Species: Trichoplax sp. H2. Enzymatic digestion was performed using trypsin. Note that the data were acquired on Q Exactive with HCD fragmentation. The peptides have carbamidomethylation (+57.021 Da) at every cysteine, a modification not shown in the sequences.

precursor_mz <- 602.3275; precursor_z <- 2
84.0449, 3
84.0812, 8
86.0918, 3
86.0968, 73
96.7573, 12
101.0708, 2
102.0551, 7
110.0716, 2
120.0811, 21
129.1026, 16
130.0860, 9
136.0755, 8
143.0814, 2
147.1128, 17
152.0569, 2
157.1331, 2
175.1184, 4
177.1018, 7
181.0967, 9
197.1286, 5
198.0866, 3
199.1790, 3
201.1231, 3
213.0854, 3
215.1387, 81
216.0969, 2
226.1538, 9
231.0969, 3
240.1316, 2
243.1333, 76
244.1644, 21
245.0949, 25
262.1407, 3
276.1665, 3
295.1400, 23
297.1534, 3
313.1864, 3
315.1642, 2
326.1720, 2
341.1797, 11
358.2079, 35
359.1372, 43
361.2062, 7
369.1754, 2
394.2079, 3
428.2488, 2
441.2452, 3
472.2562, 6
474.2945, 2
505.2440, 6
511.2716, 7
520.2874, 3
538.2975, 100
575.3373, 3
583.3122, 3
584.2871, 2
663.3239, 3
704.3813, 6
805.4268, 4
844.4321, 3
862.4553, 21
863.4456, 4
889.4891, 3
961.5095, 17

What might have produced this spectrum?
LEVGTETIVDK (high, 99%)

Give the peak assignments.
Imm-E-H2O at 84.0449; Imm-K-NH3 at 84.0812; Imm-L/I at 86.0968; Imm-E at 102.0551; y1-H2O at 129.1026; y1-NH3 at 130.0860; y1 at 147.1128; int. TE-H2O at 213.0854; a2 at 215.1387; int. TE at 231.0969; b2 at 243.1333; y2 at 262.1407; y3 at 361.2062; y7-H2O^2 at 394.2079; y9-H2O^2 at 472.2562; y4 at 474.2945; y5 at 575.3373; y6 at 704.3813; y7 at 805.4268; y8-H2O at 844.4321; y8 at 862.4553; y9 at 961.5095